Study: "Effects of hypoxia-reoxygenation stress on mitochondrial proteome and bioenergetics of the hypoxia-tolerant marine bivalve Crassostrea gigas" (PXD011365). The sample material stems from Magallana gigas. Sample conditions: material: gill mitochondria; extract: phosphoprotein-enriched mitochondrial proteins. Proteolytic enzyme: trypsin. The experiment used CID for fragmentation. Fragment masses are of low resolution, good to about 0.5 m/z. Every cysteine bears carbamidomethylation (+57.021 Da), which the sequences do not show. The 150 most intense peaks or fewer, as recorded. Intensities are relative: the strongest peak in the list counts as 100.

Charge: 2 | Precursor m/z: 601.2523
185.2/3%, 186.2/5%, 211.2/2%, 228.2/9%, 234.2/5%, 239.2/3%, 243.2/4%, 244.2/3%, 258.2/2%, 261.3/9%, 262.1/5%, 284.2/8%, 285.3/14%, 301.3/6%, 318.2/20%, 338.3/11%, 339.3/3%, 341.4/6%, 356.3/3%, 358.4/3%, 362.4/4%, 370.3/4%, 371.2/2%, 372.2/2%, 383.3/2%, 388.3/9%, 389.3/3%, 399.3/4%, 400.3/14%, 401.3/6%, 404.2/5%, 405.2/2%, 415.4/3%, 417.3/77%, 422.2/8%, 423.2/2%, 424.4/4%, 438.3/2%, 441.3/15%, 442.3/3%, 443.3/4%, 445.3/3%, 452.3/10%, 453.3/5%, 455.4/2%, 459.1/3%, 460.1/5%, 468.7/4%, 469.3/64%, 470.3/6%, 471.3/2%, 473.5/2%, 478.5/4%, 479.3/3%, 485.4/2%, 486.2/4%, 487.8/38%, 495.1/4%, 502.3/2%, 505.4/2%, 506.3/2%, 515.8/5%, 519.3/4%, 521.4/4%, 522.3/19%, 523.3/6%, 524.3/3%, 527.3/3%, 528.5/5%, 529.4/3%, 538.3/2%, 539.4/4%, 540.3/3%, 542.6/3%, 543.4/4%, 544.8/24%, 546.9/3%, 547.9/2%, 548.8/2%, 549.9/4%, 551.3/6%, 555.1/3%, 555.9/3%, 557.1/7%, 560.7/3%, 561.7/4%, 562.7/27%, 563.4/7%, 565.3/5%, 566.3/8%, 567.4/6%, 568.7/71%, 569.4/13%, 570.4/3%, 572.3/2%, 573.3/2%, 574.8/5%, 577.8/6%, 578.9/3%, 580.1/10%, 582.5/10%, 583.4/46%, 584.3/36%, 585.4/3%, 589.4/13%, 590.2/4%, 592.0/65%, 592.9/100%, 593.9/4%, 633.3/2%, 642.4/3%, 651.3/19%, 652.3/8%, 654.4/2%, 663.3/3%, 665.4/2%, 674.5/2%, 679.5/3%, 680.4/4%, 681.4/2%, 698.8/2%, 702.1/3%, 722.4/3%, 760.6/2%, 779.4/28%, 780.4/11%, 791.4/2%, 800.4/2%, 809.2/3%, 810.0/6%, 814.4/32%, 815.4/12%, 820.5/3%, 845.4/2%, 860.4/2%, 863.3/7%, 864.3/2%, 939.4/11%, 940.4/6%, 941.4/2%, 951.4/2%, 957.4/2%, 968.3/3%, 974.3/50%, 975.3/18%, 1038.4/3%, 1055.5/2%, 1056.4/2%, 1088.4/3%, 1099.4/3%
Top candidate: LNCYECQSK [0.99]
Monoisotopic mass: 1200.4903 Da
Intensity explained: 26%
Bond coverage: 8 of 8
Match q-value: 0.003
Observed mass: 1200.490 Da
Termini: one end was not made by the enzyme
Explained peaks:
y2: 234.2
y3: 362.4
y4: 522.3
y5: 651.3
y6: 814.4
y7: 974.3
y7²⁺: 487.8
y8: 1088.4
y8²⁺: 544.8
b2: 228.2
b3: 388.3
b4: 551.3
b5: 680.4
b7: 968.3
b8: 1055.5
b2-NH3: 211.2
b7-NH3: 951.4
b8-NH3: 1038.4
prec-H2O²⁺: 592.0
y5 isotope: 652.3
b5 isotope: 681.4
y6 isotope: 815.4
y7 isotope: 975.3